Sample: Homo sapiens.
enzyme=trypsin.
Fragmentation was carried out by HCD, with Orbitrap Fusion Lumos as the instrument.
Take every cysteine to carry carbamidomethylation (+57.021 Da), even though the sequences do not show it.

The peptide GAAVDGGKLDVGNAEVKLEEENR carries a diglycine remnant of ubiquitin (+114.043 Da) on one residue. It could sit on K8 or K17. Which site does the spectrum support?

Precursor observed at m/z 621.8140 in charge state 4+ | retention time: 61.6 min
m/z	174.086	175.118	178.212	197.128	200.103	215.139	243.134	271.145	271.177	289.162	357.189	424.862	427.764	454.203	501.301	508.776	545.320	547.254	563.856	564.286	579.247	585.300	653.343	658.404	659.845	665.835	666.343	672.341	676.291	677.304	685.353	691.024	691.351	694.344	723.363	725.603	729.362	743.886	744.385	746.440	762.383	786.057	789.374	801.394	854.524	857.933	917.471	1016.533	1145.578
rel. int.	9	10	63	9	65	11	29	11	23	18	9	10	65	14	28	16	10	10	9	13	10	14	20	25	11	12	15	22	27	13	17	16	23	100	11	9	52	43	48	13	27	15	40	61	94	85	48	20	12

The modification is assigned to K8: GAAVDGGK[GG]LDVGNAEVKLEEENR. Checked against y12++ at 694.344, y14++ at 801.394 and y15++ at 857.933: K8 fits, no fit for K17.

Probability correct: 99%
Marked peaks:
175.118 y1
200.103 b3
215.139 internal LE-CO
243.134 internal LE
289.162 y2
357.189 internal GGK[GG]
508.776 y8++
547.254 y4
564.286 y9-H2O++
665.835 y11++
676.291 y5
691.024 y18+++
694.344 y12++
729.362 y19+++
743.886 y13++
744.385 y13++ isotope
762.383 y20+++
786.057 y21+++
789.374 y6
801.394 y14++
857.933 y15++
917.471 y7
1016.533 y8
1145.578 y9